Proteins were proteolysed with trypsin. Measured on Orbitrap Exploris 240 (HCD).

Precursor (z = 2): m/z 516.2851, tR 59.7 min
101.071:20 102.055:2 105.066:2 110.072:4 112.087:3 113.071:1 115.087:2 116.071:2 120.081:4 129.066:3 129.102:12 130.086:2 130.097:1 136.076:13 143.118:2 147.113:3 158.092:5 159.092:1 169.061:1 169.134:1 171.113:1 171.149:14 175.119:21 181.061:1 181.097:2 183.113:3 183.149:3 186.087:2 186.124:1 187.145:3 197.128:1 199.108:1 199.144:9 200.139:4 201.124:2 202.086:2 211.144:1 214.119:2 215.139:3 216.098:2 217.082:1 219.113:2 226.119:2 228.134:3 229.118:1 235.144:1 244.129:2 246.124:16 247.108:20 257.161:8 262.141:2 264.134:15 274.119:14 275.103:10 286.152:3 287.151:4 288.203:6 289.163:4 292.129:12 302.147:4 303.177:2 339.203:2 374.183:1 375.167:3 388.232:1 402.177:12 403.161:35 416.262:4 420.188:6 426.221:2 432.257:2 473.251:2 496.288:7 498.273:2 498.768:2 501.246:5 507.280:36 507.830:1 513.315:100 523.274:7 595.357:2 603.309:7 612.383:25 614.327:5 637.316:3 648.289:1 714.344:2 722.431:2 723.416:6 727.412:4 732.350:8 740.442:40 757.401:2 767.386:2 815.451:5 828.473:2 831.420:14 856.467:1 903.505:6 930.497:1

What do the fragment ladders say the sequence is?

The 2+ precursor ion, m/z 516.2851, has neutral mass 1030.556 Da.

Reading the y ions from the C-terminus, with water plus a proton (19.018) as the start:
y1 175.119: +156.101 = R
y2 303.177: +128.058 = Q
y3 416.262: +113.085 = L/I
y4 513.315: +97.053 = P
y5 612.383: +99.068 = V
y6 740.442: +128.059 = Q
y7 903.505: +163.063 = Y
End of the y ladder to MH+: 128.06 = Q

b series read N-terminus first; origin at a proton (1.007):
b2 292.129: +291.122 = perhaps Q + Y (order unknown)
b3 420.188: +128.059 = Q

Calculated mass 1030.556 Da; matched peptide QYQVPLQR. Caveat: nothing in these steps tells L from I.

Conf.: 99%
Matched peaks: 101.071 = a1, 112.087 = imm(R-NH3), 136.076 = imm(Y), 158.092 = y1-NH3, 169.134 = internal VP-CO, 175.119 = y1, 183.149 = internal PL-CO, 197.128 = internal VP, 200.139 = internal QV-CO, 211.144 = internal PL, 228.134 = internal QV, 257.161 = y4²⁺, 264.134 = a2, 274.119 = b2-H2O, 275.103 = b2-NH3, 286.152 = y2-NH3, 292.129 = b2, 303.177 = y2, 339.203 = internal PLQ, 402.177 = b3-H2O, 403.161 = b3-NH3, 416.262 = y3, 420.188 = b3, 496.288 = y4-NH3, 501.246 = b4-H2O, 507.280 = parent-H2O²⁺, 513.315 = y4, 595.357 = y5-NH3, 612.383 = y5, 723.416 = y6-NH3, 740.442 = y6, 903.505 = y7